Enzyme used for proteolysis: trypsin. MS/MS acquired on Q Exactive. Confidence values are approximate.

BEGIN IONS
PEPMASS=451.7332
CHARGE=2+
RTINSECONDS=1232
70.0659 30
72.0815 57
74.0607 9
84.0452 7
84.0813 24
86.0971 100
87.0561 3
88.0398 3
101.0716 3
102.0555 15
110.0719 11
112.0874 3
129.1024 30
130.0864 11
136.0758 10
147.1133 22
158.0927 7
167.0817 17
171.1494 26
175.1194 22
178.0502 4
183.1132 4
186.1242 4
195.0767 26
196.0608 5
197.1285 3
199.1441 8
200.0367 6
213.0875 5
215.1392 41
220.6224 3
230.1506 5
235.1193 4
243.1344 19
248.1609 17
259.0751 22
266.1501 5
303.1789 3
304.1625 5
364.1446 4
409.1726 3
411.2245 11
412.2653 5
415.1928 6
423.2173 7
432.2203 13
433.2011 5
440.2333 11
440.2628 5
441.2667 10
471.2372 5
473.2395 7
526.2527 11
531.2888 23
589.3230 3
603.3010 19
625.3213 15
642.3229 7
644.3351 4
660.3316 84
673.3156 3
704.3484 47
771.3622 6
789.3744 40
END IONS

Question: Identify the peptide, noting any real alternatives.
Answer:
  LEEVQER, 0.99

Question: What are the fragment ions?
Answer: 72.0815 Imm-V | 84.0452 Imm-E-H2O | 86.0971 Imm-L/I | 101.0716 Imm-Q | 102.0555 Imm-E | 112.0874 Imm-R-NH3 | 158.0927 y1-NH3 | 175.1194 y1 | 215.1392 a2 | 243.1344 b2 | 266.1501 y4^2 | 304.1625 y2 | 415.1928 y3-NH3 | 432.2203 y3 | 531.2888 y4 | 642.3229 y5-H2O | 660.3316 y5 | 771.3622 y6-H2O | 789.3744 y6

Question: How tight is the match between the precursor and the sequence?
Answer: Computed m/z 451.7325, giving +1.5 ppm error.

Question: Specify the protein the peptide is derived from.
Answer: DNA repair protein RecN (recN, A0A0B7GVC1, Treponema phagedenis), residues 298 to 304.